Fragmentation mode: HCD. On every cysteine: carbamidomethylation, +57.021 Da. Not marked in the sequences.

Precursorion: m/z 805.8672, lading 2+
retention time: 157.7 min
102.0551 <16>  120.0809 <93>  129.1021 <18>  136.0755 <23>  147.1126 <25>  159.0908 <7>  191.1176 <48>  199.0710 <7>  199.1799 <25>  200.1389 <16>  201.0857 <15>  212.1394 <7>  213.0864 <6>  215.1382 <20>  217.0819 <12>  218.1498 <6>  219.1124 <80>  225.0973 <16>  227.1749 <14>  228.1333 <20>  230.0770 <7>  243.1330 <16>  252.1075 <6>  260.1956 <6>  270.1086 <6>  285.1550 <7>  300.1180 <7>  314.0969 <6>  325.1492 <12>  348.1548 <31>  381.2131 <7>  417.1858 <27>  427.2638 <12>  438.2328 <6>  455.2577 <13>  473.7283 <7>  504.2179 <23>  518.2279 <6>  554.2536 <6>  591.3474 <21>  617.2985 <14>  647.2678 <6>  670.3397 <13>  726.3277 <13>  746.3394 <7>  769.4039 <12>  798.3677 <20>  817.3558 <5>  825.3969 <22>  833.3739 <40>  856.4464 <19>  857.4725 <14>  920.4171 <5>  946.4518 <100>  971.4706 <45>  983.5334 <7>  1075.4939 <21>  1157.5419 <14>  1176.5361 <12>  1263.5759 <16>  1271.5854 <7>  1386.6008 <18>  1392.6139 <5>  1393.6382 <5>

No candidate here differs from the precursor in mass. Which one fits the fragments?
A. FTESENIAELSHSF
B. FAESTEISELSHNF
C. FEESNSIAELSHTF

Candidate B, FAESTEISELSHNF.

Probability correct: 99%
Fragment annotation:
102.06,imm E
120.08,imm F
191.12,a2
199.07,int(ES-H2O)
201.09,int(AE)
215.14,int(EI-CO)
217.08,int(ES)
219.11,b2
225.10,int(SH)
243.13,int(EI)
252.11,int(HN)
348.15,b3
417.19,y3
473.73,y8(2+)
504.22,y4
518.23,b5-H2O
617.30,y5
647.27,b6-H2O
746.34,y6
833.37,y7
946.45,y8
1075.49,y9
1176.54,y10
1263.58,y11
1392.61,y12